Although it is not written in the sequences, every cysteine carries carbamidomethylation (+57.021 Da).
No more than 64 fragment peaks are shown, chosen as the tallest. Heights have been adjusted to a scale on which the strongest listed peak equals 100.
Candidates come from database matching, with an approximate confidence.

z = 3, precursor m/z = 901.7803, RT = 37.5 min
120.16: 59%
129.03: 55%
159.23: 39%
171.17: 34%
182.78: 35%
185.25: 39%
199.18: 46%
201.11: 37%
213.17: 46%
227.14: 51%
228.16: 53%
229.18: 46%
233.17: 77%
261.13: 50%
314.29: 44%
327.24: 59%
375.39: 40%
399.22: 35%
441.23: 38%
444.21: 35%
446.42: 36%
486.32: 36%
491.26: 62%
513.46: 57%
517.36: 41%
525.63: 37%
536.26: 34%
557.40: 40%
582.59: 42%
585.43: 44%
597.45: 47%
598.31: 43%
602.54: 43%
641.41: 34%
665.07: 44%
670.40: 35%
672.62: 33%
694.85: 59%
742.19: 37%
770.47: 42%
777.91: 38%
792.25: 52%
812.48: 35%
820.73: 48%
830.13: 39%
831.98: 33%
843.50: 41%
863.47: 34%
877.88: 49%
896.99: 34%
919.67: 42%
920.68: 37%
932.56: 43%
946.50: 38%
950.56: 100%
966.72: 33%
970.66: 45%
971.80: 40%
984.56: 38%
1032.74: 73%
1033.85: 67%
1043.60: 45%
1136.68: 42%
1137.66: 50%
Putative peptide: FINPEKLQPESGNLWSATAESGEAK [probable]
Modified residues: none | Monoisotopic mass: 2702.3188 Da | Mass error: +0.1 ppm | Bonds covered: 7 of 24 | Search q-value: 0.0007 | Source protein: Flagellar hook protein FlgE (flgE, P57422) | Order not shown by the fragments: F1-I2, N3-Q8, P9-L14, T18-E20, S21-K25
Assigned peaks: y5 491.26 | y8 +TAE 792.25 | y9 +A 863.47 | y10 +S 950.56 | y11 +W 1136.68 | b2 +FI 261.13 | b8 970.66 | a2 233.17 | Imm-F 120.16 | Imm-W 159.23

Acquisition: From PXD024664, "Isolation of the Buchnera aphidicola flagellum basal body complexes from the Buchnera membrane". The sample was taken from Buchnera aphidicola str. APS (Acyrthosiphon pisum). Tests a procedure to isolate flagellum basal body complexes from the membrane of the aphid endosymbiont Buchnera aphidicola. Samples were taken at five successive purification steps (lysate, pH 10, first spin, third spin, final pellet) and analysed by proteomics to follow the enrichment of flagellum-related proteins. Recorded for this sample: strain: APS (symbiont of Acyrthosiphon pisum); material: Buchnera cells isolated from pea aphids; host: Acyrthosiphon pisum line LSR1, 4th instar. Peptides were produced with trypsin as the protease. Source instrument: Orbitrap Fusion. Fragments were measured at unit resolution, so match them within 0.5 m/z.